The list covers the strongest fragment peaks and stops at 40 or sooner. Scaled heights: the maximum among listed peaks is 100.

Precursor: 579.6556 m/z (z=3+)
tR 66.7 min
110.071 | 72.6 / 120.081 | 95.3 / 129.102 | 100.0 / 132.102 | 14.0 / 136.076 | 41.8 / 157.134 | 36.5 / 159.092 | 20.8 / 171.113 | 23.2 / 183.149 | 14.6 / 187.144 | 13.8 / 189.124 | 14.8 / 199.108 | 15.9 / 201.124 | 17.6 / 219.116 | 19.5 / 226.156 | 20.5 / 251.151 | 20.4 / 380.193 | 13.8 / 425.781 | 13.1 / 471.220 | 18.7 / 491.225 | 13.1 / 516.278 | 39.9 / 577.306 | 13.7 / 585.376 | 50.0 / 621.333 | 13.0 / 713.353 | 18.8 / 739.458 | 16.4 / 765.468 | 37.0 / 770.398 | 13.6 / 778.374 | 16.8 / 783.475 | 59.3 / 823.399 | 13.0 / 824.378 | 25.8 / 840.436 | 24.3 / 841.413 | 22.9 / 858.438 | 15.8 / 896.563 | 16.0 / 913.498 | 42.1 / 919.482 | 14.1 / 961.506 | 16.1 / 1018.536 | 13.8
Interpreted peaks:
ion	m/z
y4	471.22
y6 +EL	713.35
y7 +Q	841.41
b5	585.38
b7 +PT	783.48
b8 +L	896.56
y7-H2O	823.40
y7-NH3	824.38
b7-H2O	765.47
a2	187.14
ELH internal	380.19
imm H	110.07
Peptide candidates:
1. TLRTLPTLQELHLSD: high
Chemical formula: C76H129N21O25 | Theoretical neutral mass: 1735.9468 Da | Precursor mass error: -1.1 ppm | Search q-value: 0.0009 | Measured neutral mass: 1735.945 Da

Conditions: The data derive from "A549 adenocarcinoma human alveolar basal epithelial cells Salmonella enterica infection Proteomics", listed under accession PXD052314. Species in the dataset: Escherichia coli and Homo sapiens. Sample details: strain: A549; material: cells. No protease digestion was performed before the peptides were measured. How were the spectra acquired? On Orbitrap Exploris 480, using HCD.